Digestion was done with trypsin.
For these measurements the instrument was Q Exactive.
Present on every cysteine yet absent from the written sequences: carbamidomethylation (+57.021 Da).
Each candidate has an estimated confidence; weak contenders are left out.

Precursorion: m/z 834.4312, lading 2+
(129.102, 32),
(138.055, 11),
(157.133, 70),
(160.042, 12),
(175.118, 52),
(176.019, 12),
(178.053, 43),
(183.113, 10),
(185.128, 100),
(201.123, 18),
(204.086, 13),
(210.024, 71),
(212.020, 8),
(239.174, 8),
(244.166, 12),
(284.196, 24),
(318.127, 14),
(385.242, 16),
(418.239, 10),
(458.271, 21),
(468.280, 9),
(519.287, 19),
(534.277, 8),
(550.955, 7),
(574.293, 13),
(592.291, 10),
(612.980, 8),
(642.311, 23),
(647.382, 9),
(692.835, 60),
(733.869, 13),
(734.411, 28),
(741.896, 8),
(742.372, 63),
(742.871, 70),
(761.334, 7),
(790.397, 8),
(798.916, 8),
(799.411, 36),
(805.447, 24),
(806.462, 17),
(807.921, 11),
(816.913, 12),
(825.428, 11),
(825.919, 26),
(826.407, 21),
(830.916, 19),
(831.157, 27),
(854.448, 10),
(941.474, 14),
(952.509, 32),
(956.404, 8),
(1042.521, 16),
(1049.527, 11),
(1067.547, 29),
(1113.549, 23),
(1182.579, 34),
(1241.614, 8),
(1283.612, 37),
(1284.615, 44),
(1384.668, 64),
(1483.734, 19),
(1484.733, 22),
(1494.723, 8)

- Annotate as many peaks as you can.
  175.12 y1, 418.24 y3, 519.29 y4, 647.38 y5, 734.41 y6, 805.45 y7, 952.51 y8, 1067.55 y9, 534.28 y9^2, 1182.58 y10, 1283.61 y11, 642.31 y11^2, 1384.67 y12, 692.84 y12^2, 1483.73 y13, 742.37 y13^2, 798.92 y14^2, 185.13 b2, 284.20 b3, 385.24 b4, 1049.53 y9-H2O, 733.87 y13-NH3^2, 790.40 y14-NH3^2, 468.28 b5-H2O, 157.13 a2, 825.43 precursor-H2O^2, 825.92 precursor-NH3^2, 183.11 int VT-H2O, 201.12 int VT, 318.13 int TTD, 742.87 y13^2 M+1, 1284.62 y11 M+1, 1484.73 y13 M+1

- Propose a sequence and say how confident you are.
  * AIVTTDDFASKTKDR [99%]
Another precursor seems to contribute: GPPRPRPAPAVGEAEDKENQQATSGPNQPSVR [z=4] - 458.27 y4, 854.45 y8, 941.47 y9, 1042.52 y10, 1241.61 y12